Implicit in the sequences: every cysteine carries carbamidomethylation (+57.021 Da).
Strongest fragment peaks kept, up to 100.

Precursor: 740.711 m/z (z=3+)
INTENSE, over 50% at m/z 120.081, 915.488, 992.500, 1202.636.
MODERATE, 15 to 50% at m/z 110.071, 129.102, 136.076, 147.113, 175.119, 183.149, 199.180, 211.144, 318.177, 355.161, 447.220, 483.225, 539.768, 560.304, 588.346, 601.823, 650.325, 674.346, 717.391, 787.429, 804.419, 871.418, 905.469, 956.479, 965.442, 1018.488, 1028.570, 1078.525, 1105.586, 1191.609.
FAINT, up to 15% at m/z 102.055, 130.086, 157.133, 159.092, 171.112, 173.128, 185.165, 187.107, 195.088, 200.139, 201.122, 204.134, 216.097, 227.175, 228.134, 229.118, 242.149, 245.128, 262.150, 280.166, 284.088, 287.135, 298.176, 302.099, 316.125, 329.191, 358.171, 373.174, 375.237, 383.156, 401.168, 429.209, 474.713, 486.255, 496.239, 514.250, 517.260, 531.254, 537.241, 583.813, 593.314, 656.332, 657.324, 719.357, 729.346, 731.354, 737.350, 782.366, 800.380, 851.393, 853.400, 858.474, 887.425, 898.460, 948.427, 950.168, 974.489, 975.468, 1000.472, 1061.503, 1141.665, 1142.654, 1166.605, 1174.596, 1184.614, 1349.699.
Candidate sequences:
#1 EGDVLSQAAFPLSTSENVLSR: 99%
Mods: none
Calculated monoisotopic mass: 2219.1070 Da
Cleavages seen: 16 of 20
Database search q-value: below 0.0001
From protein: Golgb1 protein (Golgb1, B2RWW2)
Location: 2761-2781
Protein's organism: Mus musculus
Measured neutral mass: 2219.111 Da
Fragment matches: y1+ at 175.119, y2+ at 262.150, y3+ at 375.237, y5+ at 588.346, y6+ at 717.391, y7+ at 804.419, y8+ at 905.469, y9+ at 992.500, y10+ at 1105.586, y11+ at 1202.636, y11++ at 601.823, y12+ at 1349.699, b3+ at 302.099, b4+ at 401.168, b5+ at 514.250, b7+ at 729.346, b8+ at 800.380, b9+ at 871.418, b10+ at 1018.488, y2-NH3+ at 245.128, y9-H2O+ at 974.489, y9-NH3+ at 975.468, y11-H2O+ at 1184.614, y11-NH3++ at 593.314, b3-H2O+ at 284.088, b4-H2O+ at 383.156, b5-H2O+ at 496.239, b8-H2O+ at 782.366, b9-H2O+ at 853.400, b10-H2O+ at 1000.472, a1+ at 102.055, a4+ at 373.174, a5+ at 486.255, int. PLS-H2O at 280.166, int. SQA at 287.135, int. PLS at 298.176, int. SQAA at 358.171, imm F at 120.081

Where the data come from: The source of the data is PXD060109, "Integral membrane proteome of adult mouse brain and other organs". In terms of species, the sample is from Mus musculus. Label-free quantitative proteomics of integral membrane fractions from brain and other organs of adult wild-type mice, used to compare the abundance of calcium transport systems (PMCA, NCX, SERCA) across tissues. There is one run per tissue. Recorded for this sample: genotype: wild type; material: spleen; extract: integral membrane fraction (carbonate-extracted); time: adult. The enzyme used for digestion was trypsin.